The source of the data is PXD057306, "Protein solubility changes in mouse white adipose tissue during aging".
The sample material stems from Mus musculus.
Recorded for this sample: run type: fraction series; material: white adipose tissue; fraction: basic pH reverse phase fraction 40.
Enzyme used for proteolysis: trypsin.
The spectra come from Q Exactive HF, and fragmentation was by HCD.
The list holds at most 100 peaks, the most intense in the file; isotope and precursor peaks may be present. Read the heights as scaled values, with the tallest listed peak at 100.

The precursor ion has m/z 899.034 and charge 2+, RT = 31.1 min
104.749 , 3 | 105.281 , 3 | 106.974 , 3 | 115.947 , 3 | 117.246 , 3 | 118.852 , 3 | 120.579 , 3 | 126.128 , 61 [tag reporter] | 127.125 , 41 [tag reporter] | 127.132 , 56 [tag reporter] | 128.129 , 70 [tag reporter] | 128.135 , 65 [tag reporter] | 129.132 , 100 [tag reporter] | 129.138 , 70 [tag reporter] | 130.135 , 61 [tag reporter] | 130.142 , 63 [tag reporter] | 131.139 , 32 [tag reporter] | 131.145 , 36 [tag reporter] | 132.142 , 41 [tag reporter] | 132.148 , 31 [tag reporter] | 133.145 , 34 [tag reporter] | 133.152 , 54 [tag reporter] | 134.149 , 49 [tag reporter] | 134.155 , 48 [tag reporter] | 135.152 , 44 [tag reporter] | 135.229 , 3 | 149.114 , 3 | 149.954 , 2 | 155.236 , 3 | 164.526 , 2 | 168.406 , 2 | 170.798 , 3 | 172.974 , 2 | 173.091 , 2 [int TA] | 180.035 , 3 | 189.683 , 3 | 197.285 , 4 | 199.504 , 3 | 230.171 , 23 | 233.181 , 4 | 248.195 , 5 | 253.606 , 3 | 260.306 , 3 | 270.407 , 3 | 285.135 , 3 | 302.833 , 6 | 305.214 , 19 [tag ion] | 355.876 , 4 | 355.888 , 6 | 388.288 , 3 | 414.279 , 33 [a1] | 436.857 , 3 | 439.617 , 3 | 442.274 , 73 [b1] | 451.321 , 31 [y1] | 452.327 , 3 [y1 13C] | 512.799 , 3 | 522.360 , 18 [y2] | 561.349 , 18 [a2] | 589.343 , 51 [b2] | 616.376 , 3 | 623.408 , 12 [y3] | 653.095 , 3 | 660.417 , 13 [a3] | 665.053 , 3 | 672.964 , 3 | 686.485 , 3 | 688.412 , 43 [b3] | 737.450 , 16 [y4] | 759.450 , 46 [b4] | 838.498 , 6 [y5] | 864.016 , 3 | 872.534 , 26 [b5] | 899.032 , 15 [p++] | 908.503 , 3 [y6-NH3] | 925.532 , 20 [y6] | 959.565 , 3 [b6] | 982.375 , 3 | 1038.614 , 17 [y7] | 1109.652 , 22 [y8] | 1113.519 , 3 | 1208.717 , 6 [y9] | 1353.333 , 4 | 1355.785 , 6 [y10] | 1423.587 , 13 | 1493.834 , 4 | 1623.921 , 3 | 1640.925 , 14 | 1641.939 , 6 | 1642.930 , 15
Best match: (tmtpro)-HFVALSTNTAK(tmtpro)
Match probability: 99%
Chemical formula: C69[13C]14H135N17[15N]4O22
Backbone bonds with an ion: 10 of 10
Observed mass: 1796.053 Da
Order not shown by the fragments: none